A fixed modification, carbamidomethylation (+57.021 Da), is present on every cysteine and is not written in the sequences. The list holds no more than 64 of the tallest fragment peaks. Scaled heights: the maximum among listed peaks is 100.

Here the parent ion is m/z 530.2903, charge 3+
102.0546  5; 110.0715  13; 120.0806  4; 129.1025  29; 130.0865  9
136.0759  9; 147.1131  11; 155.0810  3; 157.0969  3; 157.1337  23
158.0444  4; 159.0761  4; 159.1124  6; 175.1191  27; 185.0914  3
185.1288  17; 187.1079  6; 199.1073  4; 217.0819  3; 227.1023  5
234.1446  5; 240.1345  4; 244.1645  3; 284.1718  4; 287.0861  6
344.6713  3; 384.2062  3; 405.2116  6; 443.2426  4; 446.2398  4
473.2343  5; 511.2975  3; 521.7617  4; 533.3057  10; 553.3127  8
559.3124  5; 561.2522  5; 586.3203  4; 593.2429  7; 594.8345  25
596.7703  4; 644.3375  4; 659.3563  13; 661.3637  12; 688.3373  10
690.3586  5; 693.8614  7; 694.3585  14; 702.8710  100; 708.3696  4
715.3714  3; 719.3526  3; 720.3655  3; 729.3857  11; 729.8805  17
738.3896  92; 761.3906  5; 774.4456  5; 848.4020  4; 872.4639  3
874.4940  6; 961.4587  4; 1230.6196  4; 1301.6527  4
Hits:
#1 IASEASRLAHYSKR | near certain, 99%
Molecular formula: C68H113N23O21
Calculated monoisotopic mass: 1587.8481 Da
Precursor neutral mass: 1587.849 Da
Residues whose order the peaks leave open: S6-R7, L8-A9, Y11-K13
Annotation: 102.05 is E immonium | 110.07 is H immonium | 136.08 is Y immonium | 157.13 is a_2 | 159.08 is internal AS | 175.12 is y_1 | 185.13 is b_2 | 217.08 is internal SE | 244.16 is a_3 | 553.31 is y_4 | 559.31 is y_9++ | 586.32 is y_10-NH3++ | 594.83 is y_10++ | 659.36 is y_11++ | 690.36 is y_5 | 693.86 is y_12-H2O++ | 694.36 is y_12-NH3++ | 702.87 is y_12++ | 715.37 is b_7 | 729.39 is y_13-H2O++ | 729.88 is y_13-NH3++ | 738.39 is y_13++ | 874.49 is y_7

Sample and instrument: Conditions of this sample: run type: standard. Precursors were fragmented using HCD. Source: synthetic peptides.